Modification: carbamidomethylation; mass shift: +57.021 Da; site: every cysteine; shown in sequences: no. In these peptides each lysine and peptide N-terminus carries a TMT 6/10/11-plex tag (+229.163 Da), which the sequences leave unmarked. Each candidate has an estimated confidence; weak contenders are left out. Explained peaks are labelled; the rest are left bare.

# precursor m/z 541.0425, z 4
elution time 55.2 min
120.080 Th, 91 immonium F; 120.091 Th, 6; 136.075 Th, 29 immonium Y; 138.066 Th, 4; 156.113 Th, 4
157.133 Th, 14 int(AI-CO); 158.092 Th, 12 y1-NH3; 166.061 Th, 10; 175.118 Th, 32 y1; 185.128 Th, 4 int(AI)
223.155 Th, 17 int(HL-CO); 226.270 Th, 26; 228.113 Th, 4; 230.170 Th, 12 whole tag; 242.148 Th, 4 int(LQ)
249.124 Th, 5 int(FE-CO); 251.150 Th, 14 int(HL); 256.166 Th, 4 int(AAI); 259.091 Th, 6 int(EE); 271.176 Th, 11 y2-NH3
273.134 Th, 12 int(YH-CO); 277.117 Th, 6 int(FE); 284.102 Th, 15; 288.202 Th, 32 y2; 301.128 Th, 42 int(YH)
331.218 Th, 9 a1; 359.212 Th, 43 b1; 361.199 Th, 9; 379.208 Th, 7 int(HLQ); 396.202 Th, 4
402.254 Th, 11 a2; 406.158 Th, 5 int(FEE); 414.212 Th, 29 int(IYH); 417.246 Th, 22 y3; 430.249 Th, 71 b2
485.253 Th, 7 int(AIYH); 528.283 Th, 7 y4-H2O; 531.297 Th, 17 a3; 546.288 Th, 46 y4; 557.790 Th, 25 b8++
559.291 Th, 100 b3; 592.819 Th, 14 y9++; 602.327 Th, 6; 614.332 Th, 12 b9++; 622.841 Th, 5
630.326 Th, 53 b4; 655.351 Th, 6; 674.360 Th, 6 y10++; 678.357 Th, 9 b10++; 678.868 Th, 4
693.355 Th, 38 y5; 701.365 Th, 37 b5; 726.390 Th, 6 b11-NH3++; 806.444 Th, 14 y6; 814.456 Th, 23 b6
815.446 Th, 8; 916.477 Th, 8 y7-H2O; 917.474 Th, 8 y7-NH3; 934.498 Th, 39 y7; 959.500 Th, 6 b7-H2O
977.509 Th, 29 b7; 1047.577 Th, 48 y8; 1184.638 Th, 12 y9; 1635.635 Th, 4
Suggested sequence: EAEAAIYHLQLFEELR 99%
Formula: C96[13C]4H154N23[15N]O29
Monoisotopic mass: 2160.1418 Da
Mass error: -0.4 ppm
Explained intensity: 91%
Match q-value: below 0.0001
Species: Homo sapiens

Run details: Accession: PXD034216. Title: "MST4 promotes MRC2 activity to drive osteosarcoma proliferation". Species of origin: Homo sapiens. Sample details: strain: SaOS-2; material: osteosarcoma cells; tmt mix: MST4 overexpression and empty vector control, three replicates each. Peptides were produced with trypsin as the protease. Measured on Orbitrap Fusion (HCD).